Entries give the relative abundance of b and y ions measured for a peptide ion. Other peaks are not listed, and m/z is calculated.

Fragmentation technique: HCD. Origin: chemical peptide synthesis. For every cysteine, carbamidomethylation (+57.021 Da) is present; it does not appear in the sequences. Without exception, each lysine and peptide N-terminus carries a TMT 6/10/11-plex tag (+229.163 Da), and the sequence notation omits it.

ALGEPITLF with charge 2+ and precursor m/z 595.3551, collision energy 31
[166.086,60] y1+
[279.170,90] y2+
[301.207,20] b1+
[380.218,10] y3+
[414.291,50] b2+
[471.313,40] b3+
[590.355,10] y5+
[600.355,1000] b4+
[697.408,120] b5+
[810.492,310] b6+
[911.540,310] b7+
[1024.624,20] b8+

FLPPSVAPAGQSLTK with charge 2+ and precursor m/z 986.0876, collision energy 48
[376.276,150] y1+
[377.239,1000] b1+
[477.323,150] y2+
[490.323,260] b2+
[587.375,10] b3+
[590.407,50] y3+
[677.440,60] y4+
[771.460,10] b5+
[862.520,40] y6+
[870.529,10] b6+
[933.557,20] y7+
[1030.609,60] y8+
[1101.646,20] y9+

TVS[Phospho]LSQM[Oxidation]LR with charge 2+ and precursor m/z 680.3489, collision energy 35
[175.119,1000] y1+
[288.203,250] y2+
[331.218,760] b1+
[430.286,480] b2+
[435.238,70] y3+
[563.297,70] y4+
[597.285,30] b3+
[650.329,120] y5+
[710.369,30] b4+
[763.413,160] y6+
[925.459,30] b6+

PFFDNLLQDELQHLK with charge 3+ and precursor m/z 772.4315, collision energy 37
[313.713,350] y3++
[376.276,1000] y1+
[434.284,50] y5++
[474.291,150] b2+
[489.360,890] y2+
[498.806,40] y6++
[556.319,40] y7++
[621.360,150] b3+
[626.419,660] y3+
[736.387,330] b4+
[754.477,200] y4+
[850.430,650] b5+
[867.561,110] y5+
[963.514,680] b6+
[996.604,80] y6+
[1076.598,360] b7+
[1111.631,90] y7+
[1204.656,90] b8+
[1239.689,60] y8+
[1319.683,140] b9+
[1448.726,120] b10+
[1561.810,50] b11+
[1689.869,40] b12+